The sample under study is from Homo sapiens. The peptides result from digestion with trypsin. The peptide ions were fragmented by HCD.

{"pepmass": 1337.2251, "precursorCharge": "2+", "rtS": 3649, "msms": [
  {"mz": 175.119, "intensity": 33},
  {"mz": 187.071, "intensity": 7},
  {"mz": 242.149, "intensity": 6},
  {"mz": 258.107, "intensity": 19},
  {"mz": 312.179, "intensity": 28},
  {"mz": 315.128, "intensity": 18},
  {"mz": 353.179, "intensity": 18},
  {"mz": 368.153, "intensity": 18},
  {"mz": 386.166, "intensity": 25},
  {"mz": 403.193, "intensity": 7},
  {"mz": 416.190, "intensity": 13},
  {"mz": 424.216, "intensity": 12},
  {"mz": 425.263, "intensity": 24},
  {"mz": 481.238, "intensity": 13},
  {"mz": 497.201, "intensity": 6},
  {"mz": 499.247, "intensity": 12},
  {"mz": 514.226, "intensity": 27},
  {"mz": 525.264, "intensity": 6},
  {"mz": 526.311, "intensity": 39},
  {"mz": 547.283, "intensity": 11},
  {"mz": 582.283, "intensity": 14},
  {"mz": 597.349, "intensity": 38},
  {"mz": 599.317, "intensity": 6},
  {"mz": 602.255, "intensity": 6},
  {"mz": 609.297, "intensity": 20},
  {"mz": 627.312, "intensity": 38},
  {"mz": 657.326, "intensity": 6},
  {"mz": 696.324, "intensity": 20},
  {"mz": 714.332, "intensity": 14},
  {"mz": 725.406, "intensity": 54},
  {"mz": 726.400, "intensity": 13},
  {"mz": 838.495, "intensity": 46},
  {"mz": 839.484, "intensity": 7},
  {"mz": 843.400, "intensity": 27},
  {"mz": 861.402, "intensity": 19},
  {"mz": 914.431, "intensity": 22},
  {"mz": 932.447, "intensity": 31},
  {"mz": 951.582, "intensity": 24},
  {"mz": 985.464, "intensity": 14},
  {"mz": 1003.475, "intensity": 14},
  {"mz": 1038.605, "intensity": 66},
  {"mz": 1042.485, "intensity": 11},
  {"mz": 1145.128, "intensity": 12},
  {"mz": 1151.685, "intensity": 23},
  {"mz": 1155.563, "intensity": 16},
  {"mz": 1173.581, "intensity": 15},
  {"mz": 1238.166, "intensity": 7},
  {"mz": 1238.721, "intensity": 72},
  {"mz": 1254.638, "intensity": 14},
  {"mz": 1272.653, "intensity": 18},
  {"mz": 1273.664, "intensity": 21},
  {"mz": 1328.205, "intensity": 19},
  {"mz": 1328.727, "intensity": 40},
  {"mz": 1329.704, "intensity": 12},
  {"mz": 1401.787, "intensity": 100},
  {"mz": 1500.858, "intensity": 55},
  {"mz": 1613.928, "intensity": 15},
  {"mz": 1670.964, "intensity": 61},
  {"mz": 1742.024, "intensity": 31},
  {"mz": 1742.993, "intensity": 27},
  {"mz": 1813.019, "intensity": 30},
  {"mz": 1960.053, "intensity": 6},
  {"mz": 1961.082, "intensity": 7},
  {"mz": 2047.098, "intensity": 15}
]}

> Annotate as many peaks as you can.
y1 +R = 175.119; y2 +H = 312.179; y3 +L = 425.263; y4 +T = 526.311; y5 +A = 597.349; y6 +Q = 725.406; y7 +L = 838.495; y8 +L = 951.582; y9 +S = 1038.605; y10 +L = 1151.685; y11 +S = 1238.721; y12 +Y = 1401.787; y13 +V = 1500.858; y14 +L = 1613.928; y15 +G = 1670.964; y16 +A = 1742.024; y17 +A = 1813.019; y19 +SF = 2047.098; b5 = 386.166; b6 +Q = 514.226; b7 +L = 627.312; b8 +S = 714.332; b9 +F = 861.402; b10 +A = 932.447; b11 +A = 1003.475; b13 +GL = 1173.581; b14 +V = 1272.653; b5-H2O = 368.153; b6-NH3 = 497.201; b7-H2O = 609.297; b8-H2O = 696.324; b9-H2O = 843.400; b10-H2O = 914.431; b11-H2O = 985.464; b12-H2O = 1042.485; b13-H2O = 1155.563; b14-H2O = 1254.638; a7 = 599.317; precursor-H2O++ = 1328.205; precursor-NH3++ = 1328.727; int(GE) = 187.071; int(QL) = 242.149; int(EQ) = 258.107; int(GEQ) = 315.128; b14 isotope = 1273.664

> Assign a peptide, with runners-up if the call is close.
1. GAAGEQLSFAAGLVYSLSLLQATLHR (99%)

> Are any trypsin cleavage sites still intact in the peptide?
None were missed.

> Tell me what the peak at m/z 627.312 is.
The annotation at m/z 627.312 is b7, which stands for the first 7 residues (GAAGEQL), charge 1+.